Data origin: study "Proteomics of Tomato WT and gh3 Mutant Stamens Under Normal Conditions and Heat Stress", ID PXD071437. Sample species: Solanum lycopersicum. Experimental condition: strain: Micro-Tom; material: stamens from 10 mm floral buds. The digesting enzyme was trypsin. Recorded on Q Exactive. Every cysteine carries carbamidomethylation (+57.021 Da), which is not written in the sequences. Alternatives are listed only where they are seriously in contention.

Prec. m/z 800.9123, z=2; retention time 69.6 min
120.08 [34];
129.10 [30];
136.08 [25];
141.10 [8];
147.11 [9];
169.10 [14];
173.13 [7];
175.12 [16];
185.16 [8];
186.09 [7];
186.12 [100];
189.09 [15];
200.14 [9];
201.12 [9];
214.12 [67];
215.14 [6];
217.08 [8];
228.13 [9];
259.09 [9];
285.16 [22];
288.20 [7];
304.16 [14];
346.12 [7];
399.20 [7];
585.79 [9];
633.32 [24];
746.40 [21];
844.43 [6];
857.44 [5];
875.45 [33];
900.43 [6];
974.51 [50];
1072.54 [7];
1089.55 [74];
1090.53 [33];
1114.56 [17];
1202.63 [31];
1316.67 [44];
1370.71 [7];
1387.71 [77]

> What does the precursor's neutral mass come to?
1599.810 Da, where the mass equals 2 times (m/z − 1.00728).

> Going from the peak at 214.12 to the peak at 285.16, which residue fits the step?
The gap amounts to 71.04; the matching residue is alanine (A) at residue mass 71.04.

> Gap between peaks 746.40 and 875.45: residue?
A residue mass of 129.04, that of glutamate (E), matches the observed gap of 129.05.

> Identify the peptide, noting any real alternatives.
NVANLDVELTVEER - 0.99

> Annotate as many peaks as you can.
internal TV-CO: 173.13
y1: 175.12
internal AN: 186.09
a2: 186.12
internal NL-CO: 200.14
internal TV: 201.12
b2: 214.12
internal LT: 215.14
internal NL: 228.13
internal EE: 259.09
b3: 285.16
y2: 304.16
b4: 399.20
y5: 633.32
y6: 746.40
y7-H2O: 857.44
y7: 875.45
y8: 974.51
y9: 1089.55
y10: 1202.63
y11: 1316.67
y12: 1387.71

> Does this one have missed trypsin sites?
Zero missed sites.

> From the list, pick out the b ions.
b2, b3 and b4.